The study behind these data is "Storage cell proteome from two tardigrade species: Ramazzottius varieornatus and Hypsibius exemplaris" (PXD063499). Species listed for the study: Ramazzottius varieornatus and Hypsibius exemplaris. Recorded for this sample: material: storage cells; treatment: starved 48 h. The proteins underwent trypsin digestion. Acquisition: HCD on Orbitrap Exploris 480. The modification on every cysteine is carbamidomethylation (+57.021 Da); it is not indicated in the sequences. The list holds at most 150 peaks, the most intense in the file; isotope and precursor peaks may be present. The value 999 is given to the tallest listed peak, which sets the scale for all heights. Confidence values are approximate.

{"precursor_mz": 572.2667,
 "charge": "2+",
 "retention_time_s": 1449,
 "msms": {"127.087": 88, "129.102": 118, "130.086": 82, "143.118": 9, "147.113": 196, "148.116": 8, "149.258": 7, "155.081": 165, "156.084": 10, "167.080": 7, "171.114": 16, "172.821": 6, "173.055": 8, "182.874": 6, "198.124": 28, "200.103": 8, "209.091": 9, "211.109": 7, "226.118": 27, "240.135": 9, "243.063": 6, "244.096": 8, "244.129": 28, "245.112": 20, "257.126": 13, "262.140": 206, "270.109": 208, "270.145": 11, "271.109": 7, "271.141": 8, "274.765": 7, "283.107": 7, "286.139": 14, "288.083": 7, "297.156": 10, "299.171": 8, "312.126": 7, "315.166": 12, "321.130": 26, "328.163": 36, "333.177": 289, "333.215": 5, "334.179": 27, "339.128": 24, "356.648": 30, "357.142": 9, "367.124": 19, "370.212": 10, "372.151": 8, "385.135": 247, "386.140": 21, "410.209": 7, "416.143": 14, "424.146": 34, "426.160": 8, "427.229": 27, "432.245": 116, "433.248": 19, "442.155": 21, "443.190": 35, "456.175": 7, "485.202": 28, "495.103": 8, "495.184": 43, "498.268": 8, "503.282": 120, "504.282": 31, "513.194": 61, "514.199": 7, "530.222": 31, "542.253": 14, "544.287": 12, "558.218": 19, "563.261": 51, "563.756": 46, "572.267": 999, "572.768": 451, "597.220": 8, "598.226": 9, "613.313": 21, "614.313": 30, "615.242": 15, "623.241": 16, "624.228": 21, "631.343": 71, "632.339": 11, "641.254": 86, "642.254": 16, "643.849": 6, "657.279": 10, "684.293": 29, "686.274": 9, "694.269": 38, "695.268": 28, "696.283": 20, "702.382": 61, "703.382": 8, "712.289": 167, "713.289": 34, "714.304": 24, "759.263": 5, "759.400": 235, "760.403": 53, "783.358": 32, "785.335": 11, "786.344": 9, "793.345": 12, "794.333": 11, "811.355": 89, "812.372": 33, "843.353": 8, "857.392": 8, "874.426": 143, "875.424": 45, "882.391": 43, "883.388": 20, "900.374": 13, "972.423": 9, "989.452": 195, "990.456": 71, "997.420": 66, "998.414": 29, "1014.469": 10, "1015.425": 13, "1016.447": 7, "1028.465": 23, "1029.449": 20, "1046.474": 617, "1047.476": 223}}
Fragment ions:
m/z 147.113: y1+ +K
m/z 262.140: y2+ +D
m/z 333.177: y3+ +A
m/z 432.245: y4+ +V
m/z 503.282: y5+ +A
m/z 631.343: y6+ +Q
m/z 702.382: y7+ +A
m/z 759.400: y8+ +G
m/z 874.426: y9+ +D
m/z 989.452: y10+ +D
m/z 1046.474: y11+ +G
m/z 155.081: b2+ +PG
m/z 270.109: b3+ +D
m/z 385.135: b4+ +D
m/z 442.155: b5+ +G
m/z 513.194: b6+ +A
m/z 641.254: b7+ +Q
m/z 712.289: b8+ +A
m/z 811.355: b9+ +V
m/z 882.391: b10+ +A
m/z 997.420: b11+ +D
m/z 129.102: y1-H2O+
m/z 130.086: y1-NH3+
m/z 244.129: y2-H2O+
m/z 245.112: y2-NH3+
m/z 315.166: y3-H2O+
m/z 614.313: y6-NH3+
m/z 857.392: y9-NH3+
m/z 972.423: y10-NH3+
m/z 1028.465: y11-H2O+
m/z 1029.449: y11-NH3+
m/z 367.124: b4-H2O+
m/z 424.146: b5-H2O+
m/z 495.184: b6-H2O+
m/z 623.241: b7-H2O+
m/z 624.228: b7-NH3+
m/z 793.345: b9-H2O+
m/z 794.333: b9-NH3+
m/z 127.087: a2+
m/z 357.142: a4+
m/z 485.202: a6+
m/z 684.293: a8+
m/z 783.358: a9+
m/z 563.261: precursor-H2O++
m/z 572.267: precursor++
m/z 143.118: internal AV-CO
m/z 171.114: internal AV
m/z 173.055: internal GD
m/z 200.103: internal AQ
m/z 257.126: internal GAQ
m/z 271.141: internal AQA
m/z 286.139: internal VAD
m/z 288.083: internal GDD
m/z 299.171: internal QAV
m/z 328.163: internal GAQA
m/z 372.151: internal DGAQ
m/z 148.116: y1+ isotope
m/z 156.084: b2+ isotope
m/z 271.109: b3+ isotope
m/z 334.179: y3+ isotope
m/z 386.140: b4+ isotope
m/z 433.248: y4+ isotope
m/z 504.282: y5+ isotope
m/z 514.199: b6+ isotope
m/z 572.768: precursor++ isotope
m/z 642.254: b7+ isotope
m/z 703.382: y7+ isotope
m/z 713.289: b8+ isotope
m/z 760.403: y8+ isotope
m/z 875.424: y9+ isotope
m/z 883.388: b10+ isotope
m/z 990.456: y10+ isotope
m/z 1047.476: y11+ isotope
Matches:
* PGDDGAQAVADK (prob. 0.99)
Modifications: none; Formula: C46H74N14O20; Calculated mass: 1142.5204 Da; Mass error: -1.3 ppm; Explained intensity: 88%; From protein: Cystatin domain-containing protein (RvY_11235-1, A0A1D1VFF2); Taxon: Ramazzottius varieornatus; Neutral mass: 1142.519 Da